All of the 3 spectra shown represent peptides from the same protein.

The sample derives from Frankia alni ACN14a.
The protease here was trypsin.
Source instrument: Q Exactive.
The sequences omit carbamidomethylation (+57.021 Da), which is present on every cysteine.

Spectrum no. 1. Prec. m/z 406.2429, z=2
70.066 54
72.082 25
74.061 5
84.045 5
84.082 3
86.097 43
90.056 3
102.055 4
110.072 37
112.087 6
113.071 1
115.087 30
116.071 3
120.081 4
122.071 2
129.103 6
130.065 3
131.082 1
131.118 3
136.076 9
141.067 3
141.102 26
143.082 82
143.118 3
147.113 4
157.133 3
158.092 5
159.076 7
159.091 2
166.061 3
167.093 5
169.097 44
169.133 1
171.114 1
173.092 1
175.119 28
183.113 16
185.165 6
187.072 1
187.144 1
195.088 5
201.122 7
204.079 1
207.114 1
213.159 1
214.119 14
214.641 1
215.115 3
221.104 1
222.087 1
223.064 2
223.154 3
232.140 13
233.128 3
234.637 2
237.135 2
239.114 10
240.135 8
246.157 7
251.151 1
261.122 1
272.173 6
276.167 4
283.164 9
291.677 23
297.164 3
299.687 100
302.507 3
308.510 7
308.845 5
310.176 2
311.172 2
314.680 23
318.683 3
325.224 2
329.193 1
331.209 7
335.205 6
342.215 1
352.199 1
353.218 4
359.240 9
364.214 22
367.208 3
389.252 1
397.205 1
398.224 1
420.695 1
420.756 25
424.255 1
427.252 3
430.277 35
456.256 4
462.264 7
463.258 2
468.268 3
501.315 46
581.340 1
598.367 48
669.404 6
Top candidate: AAAPAALAR, probability 0.99
Annotated peaks: 70.07: imm. P, 86.10: imm. L/I, 112.09: imm. R-NH3, 115.09: a2, 141.10: AP-CO internal, 143.08: b2, 158.09: y1-NH3, 169.10: AP internal, 175.12: y1, 214.12: b3, 240.14: AAP internal, 246.16: y2, 299.69: y6++, 311.17: b4, 335.21: y7++, 342.22: y3-NH3, 353.22: PAAL internal, 359.24: y3, 424.26: PAALA internal, 430.28: y4, 501.32: y5, 581.34: y6-NH3, 598.37: y6, 669.40: y7

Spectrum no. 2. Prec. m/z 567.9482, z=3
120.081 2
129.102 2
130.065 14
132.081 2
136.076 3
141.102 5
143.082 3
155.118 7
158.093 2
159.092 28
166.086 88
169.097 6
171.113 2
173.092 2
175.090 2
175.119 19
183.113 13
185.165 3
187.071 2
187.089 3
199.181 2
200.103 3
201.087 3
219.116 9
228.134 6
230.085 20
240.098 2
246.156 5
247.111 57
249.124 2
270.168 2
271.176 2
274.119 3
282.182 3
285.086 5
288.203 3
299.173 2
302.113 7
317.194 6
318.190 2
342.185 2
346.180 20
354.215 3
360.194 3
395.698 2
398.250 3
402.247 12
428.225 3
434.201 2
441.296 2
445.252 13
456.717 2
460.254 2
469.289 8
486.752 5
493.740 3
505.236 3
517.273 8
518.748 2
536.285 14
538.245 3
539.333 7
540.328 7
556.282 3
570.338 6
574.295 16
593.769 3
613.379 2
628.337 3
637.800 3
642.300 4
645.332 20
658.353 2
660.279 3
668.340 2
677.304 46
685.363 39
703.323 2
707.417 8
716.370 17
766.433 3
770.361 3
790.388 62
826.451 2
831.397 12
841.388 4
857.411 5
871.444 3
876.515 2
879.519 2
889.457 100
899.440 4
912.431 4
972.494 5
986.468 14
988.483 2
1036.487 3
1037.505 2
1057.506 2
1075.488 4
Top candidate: RLGAATDWDAAEQAAR, probability 0.99
Annotated peaks: 158.09: y1-NH3, 159.09: imm. W, 175.12: y1, 200.10: GAA internal, 246.16: y2, 317.19: y3, 398.25: b4, 428.23: y4-NH3, 441.30: a5, 445.25: y4, 469.29: b5, 493.74: b9++, 556.28: y5-H2O, 570.34: b6, 574.30: y5, 645.33: y6, 668.34: b7-NH3, 685.36: b7, 716.37: y7, 831.40: y8, 871.44: b8, 986.47: b9, 1057.51: b10
Probably co-isolated: VM(ox)VICDNLR, charge 2, m/z 568.28; its peaks: 247.11: b2, 288.20: y2, 346.18: b3, 402.25: y3, 517.27: y4, 677.30: y5, 790.39: y6, 889.46: y7, 1036.49: y8

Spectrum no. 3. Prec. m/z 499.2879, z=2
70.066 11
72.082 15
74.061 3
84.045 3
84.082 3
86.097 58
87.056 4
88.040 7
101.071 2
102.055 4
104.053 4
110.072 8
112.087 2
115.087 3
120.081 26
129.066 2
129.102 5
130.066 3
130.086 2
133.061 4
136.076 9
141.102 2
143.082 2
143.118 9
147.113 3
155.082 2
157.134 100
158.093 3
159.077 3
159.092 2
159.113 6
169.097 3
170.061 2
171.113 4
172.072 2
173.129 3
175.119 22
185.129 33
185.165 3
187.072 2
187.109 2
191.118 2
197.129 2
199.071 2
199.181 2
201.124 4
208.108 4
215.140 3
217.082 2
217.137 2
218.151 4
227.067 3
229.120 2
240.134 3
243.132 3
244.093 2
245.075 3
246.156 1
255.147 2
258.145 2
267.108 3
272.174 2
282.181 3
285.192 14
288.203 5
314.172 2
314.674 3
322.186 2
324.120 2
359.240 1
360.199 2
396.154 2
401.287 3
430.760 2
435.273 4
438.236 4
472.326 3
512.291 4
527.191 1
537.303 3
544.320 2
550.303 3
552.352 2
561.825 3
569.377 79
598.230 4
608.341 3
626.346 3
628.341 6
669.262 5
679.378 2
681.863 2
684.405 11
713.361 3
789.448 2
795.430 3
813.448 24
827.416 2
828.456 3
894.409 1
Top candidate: AIEDPALLR, probability 0.99
Annotated peaks: 70.07: imm. P, 84.05: imm. E-H2O, 86.10: imm. L/I, 88.04: imm. D, 102.06: imm. E, 112.09: imm. R-NH3, 141.10: PA-CO internal, 157.13: a2, 158.09: y1-NH3, 169.10: PA internal, 175.12: y1, 185.13: b2, 215.14: IE-CO internal, 217.08: ED-CO internal, 227.07: ED-H2O internal, 243.13: IE internal, 245.08: ED internal, 282.18: PAL internal, 285.19: y5++, 288.20: y2, 314.17: b3, 401.29: y3, 472.33: y4, 552.35: y5-NH3, 569.38: y5, 684.41: y6, 795.43: y7-H2O, 813.45: y7
Probably co-isolated: HEEMAAFAAVGYAK, charge 3, m/z 498.91; its peaks: 147.11: y1, 218.15: y2, 267.11: b2, 396.15: b3, 438.24: y4, 527.19: b4, 537.30: y5, 598.23: b5, 608.34: y6, 679.38: y7

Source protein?
Adenosine deaminase (FRAAL1027, Q0RRX3).

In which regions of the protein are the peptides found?
AIEDPALLR (236-244), RLGAATDWDAAEQAAR (335-350), AAAPAALAR (351-359).

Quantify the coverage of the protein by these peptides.
Covered: 34 of 402 residues = 8%.